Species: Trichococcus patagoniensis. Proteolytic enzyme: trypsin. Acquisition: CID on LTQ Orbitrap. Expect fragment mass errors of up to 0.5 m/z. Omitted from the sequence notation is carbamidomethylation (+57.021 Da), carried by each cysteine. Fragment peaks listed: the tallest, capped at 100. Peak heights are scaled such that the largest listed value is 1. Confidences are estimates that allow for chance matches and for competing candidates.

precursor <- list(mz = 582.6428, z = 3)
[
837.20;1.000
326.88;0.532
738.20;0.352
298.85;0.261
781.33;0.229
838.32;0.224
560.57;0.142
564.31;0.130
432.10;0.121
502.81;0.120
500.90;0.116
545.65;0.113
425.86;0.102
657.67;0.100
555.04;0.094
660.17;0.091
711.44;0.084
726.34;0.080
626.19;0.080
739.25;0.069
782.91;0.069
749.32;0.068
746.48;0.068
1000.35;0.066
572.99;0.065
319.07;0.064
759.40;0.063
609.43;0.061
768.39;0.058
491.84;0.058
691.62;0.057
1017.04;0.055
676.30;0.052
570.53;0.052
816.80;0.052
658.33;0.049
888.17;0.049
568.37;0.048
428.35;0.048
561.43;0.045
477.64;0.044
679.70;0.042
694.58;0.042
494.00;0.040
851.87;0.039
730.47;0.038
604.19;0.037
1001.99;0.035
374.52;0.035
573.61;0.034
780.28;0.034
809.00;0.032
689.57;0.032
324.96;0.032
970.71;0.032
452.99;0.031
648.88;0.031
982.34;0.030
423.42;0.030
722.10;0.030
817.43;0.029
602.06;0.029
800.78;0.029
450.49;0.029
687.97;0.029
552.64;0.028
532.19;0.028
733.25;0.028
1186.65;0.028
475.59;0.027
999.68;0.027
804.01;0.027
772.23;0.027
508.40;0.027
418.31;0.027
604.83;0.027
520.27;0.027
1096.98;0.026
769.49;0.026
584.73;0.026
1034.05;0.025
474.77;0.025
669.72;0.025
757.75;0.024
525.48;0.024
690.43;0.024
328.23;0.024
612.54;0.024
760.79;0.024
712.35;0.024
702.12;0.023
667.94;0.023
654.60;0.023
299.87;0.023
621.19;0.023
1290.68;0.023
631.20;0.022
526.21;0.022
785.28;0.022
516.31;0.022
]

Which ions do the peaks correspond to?
y3 +SGR 319.07, y4 +I 432.10, y5 +Q 560.57, y6 +W 746.48, y12²⁺ 660.17, y13²⁺ +R 738.20, y14²⁺ +S 781.33, b4 428.35, b10²⁺ 500.90, b11 +W 1186.65, b12²⁺ +Q 657.67, b6-H2O 564.31, y5 iso1 561.43

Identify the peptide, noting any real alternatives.
#1 LASRPGLTGM(+15.99)WQISGR	99%

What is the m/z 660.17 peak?
Identity of m/z 660.17: y12²⁺ - the last 12 residues (PGLTGMWQISGR), charge 2+.

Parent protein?
Exopolysaccharide biosynthesis polyprenyl glycosylphosphotransferase (C8U37_10234, A0A2T5IQ32), residues 412 to 427.

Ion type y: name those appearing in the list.
y3, y4, y5, y6, y12, y13 and y14.

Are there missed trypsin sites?
The peptide contains none.